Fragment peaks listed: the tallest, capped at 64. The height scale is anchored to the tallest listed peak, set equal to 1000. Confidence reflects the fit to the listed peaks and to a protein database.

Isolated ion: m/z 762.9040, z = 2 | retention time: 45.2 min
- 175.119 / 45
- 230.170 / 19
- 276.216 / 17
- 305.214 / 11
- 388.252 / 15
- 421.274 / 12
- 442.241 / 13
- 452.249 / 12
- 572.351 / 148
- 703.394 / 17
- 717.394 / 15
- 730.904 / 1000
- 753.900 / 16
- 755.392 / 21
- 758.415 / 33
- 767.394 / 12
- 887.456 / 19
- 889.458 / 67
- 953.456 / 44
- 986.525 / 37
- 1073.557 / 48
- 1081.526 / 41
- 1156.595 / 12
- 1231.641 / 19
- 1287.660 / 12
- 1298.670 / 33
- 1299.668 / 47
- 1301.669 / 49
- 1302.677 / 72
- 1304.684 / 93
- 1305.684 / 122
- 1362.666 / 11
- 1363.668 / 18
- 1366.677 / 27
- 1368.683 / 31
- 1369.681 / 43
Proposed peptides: {"(tmtpro)-M(ox)SVEADINGLR": "high"}
Mods: a TMTpro tag on the N-terminus and oxidation on M1
Elemental formula: C57[13C]7H110N16[15N]2O22S
Theoretical neutral mass: 1523.7938 Da
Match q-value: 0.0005
Measured neutral mass: 1523.793 Da
Stretches of unproven order: A5-D6, I7-L10
Peak annotations:
- 175.119 / 45 = y(1)
- 230.170 / 19 = n/a
- 276.216 / 17 = n/a
- 305.214 / 11 = whole tag
- 388.252 / 15 = n/a
- 421.274 / 12 = n/a
- 442.241 / 13 = y(4)-NH3
- 452.249 / 12 = b(1)
- 572.351 / 148 = y(5)
- 703.394 / 17 = b(4)-CH4SO
- 717.394 / 15 = n/a
- 730.904 / 1000 = prec-CH4SO^2+
- 753.900 / 16 = prec-H2O^2+
- 755.392 / 21 = n/a
- 758.415 / 33 = y(7)
- 767.394 / 12 = b(4)
- 887.456 / 19 = y(8)
- 889.458 / 67 = b(6)-CH4SO
- 953.456 / 44 = b(6)
- 986.525 / 37 = y(9)
- 1073.557 / 48 = y(10)
- 1081.526 / 41 = n/a
- 1156.595 / 12 = n/a
- 1231.641 / 19 = n/a
- 1287.660 / 12 = n/a
- 1298.670 / 33 = n/a
- 1299.668 / 47 = n/a
- 1301.669 / 49 = n/a
- 1302.677 / 72 = n/a
- 1304.684 / 93 = n/a
- 1305.684 / 122 = n/a
- 1362.666 / 11 = n/a
- 1363.668 / 18 = n/a
- 1366.677 / 27 = n/a
- 1368.683 / 31 = n/a
- 1369.681 / 43 = n/a

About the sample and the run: The sample is from Mus musculus. Experimental condition: extract: streptavidin-enriched biotinylated proteins; fraction: fraction 4. Cleaved with trypsin. Note that fragmentation was by HCD.